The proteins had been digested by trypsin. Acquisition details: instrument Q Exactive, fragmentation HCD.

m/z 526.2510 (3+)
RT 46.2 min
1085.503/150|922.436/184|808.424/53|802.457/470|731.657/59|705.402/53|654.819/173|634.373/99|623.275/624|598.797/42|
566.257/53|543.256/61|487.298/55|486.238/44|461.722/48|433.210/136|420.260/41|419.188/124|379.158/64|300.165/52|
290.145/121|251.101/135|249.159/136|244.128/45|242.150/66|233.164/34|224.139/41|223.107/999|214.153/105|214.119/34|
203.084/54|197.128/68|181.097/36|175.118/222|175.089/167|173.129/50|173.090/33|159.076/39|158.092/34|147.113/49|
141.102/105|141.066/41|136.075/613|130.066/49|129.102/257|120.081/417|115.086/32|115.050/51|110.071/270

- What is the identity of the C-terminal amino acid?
  Arginine (R).

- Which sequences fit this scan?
  SYQLYGK(gg)GFEDR
Confidence: 99%

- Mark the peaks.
  175.118 -> y_1+, 290.145 -> y_2+, 419.188 -> y_3+, 566.257 -> y_4+, 623.275 -> y_5+, 433.210 -> y_6++, 922.436 -> y_7+, 461.722 -> y_7++, 1085.503 -> y_8+, 543.256 -> y_8++, 251.101 -> b_2+, 379.158 -> b_3+, 158.092 -> y_1-NH3+, 654.819 -> y_10-H2O++, 223.107 -> a_2+, 214.153 -> internal QL-CO, 242.150 -> internal QL, 300.165 -> internal GK(gg), 120.081 -> imm F, 136.075 -> imm Y

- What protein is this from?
  Centrosome-associated protein 350 (Cep350, E9Q309), residues 1068 to 1079.